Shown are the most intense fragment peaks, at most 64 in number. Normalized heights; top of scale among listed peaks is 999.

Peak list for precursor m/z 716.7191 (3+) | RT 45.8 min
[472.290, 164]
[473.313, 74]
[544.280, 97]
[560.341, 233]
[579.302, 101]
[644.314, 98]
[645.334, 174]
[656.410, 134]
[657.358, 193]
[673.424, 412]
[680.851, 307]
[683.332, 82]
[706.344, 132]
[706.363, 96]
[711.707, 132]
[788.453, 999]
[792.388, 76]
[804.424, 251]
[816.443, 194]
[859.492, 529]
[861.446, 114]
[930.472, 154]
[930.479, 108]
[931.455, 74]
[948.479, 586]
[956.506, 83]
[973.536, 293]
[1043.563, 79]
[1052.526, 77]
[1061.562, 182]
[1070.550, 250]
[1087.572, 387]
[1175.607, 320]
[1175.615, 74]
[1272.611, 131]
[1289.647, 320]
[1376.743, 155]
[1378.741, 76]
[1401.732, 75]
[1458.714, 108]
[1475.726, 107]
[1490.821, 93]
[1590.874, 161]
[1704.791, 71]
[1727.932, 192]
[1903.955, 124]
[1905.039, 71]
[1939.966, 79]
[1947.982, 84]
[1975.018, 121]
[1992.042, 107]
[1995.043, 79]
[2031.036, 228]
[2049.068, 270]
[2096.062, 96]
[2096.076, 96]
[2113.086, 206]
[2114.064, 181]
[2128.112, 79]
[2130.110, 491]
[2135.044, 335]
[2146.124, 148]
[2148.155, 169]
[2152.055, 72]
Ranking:
* VGSGDKLFGSINNADLSAALAK (almost certain, 99%)
PTMs: none; Chemical formula: C93H154N26O32; Calculated mass: 2147.1222 Da; Mass error: +6.2 ppm; Protein match: Large ribosomal subunit protein bL9 (rplI, A0A3M7TH05); Residues: 83-104; Species: Chryseobacterium nematophagum; Precursor neutral mass: 2147.135 Da
Annotated peaks: 473.313 y5, 560.341 y6, 673.424 y7, 788.453 y8, 859.492 y9, 973.536 y10, 1087.572 y11, 1905.039 y19, 1992.042 y20, 2049.068 y21, 544.280 b6, 657.358 b7, 804.424 b8, 861.446 b9, 948.479 b10, 1061.562 b11, 1175.607 b12, 1289.647 b13, 645.334 b13^2+, 680.851 b14^2+, 1475.726 b15, 656.410 y7-17, 956.506 y10-17, 1070.550 y11-17, 1975.018 y20-17, 2031.036 y21-18, 930.472 b10-18, 931.455 b10-17, 1043.563 b11-18, 579.302 b12-18^2+, 1272.611 b13-17, 1458.714 b15-17

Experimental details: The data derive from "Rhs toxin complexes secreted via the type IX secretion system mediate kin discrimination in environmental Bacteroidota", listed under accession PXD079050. Sample organism: Chryseobacterium nematophagum. Recorded for this sample: material: culture supernatant (secreted proteins); time: overnight culture; extract: TCA precipitation. The protease here was trypsin. Spectra from timsTOF HT.